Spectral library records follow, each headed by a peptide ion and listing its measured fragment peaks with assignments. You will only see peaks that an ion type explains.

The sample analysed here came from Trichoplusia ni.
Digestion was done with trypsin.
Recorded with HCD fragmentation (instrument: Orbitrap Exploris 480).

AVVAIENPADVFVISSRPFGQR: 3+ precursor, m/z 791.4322
143.1189	49	a2+
157.1346	10	int. AI-CO
171.1140	70	b2+
175.1201	9	y1+
185.1296	7	int. AI
243.1355	5	int. IE
270.1828	60	b3+
284.1252	6	int. PAD
284.1981	7	int. VAI
313.2253	7	a4+
314.1732	5	int. AIE
341.2203	47	b4+
357.1794	4	int. IEN
383.1962	4	int. PADV
454.3042	6	b5+
604.3231	10	y5+
647.3618	8	y11++
696.8957	48	y12++
754.4113	7	y13++
829.4495	3	y7-H2O+
829.9460	8	y15-NH3++
838.4549	100	y15++
886.9708	8	y16-NH3++
887.4677	10	y16-NH3++ iso1
895.4761	71	y16++
917.4633	10	y8-NH3+
950.9939	16	y17-H2O++
951.4940	26	y17-NH3++
959.9988	92	y17++
1016.5406	58	y18++
1030.5472	9	y9-NH3+
1043.5511	4	y19-NH3++
1052.0593	66	y19++
1101.5953	22	y20++
1102.0947	33	y20++ iso1
1129.6235	5	y10-NH3+
1276.6919	8	y11-NH3+
Assignment confidence: 99%